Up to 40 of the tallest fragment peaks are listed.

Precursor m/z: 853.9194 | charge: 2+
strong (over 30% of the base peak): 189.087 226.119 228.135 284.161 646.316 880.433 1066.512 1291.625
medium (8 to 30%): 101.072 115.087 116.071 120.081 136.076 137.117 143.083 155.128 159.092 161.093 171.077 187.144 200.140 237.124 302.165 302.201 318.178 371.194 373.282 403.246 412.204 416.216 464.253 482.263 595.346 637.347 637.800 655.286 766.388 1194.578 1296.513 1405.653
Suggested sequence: STLNPQWNESFTFK[Label:13C(6)15N(2)], 99%
PTMs: a heavy SILAC label on K14
Theoretical neutral mass: 1705.8191 Da
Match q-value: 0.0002
Species: Homo sapiens
Residues the ladder does not order: S1-T2, L3-N4, S10-F11
Annotated peaks: 1291.63: y10 | 284.16: b3-18 | 646.32: y10(2+) | 1066.51: y8 | 226.12: internal PQ | 189.09: b2 | 880.43: y7 | 228.14: internal LN | 120.08: F immonium | 637.35: y5 | 161.09: a2 | 155.13: y1 | 403.25: y3 | 416.22: b4 | 1194.58: y9 | 171.08: b2-18 | 302.20: y2 | 101.07: Q immonium | 637.80: y10-17(2+) | 200.14: internal LN-28 | 1405.65: b12 | 766.39: y6 | 655.29: internal PQWNE | 159.09: W immonium | 137.12: y1-18

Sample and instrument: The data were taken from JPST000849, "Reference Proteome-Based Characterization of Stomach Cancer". The sample analysed here came from Homo sapiens. Sample details: strain: SNU-16; material: cells; health: stomach cancer; fraction: fraction 6. The peptides come from proteins digested with trypsin. Tandem mass spectra were obtained on Q Exactive by means of HCD fragmentation.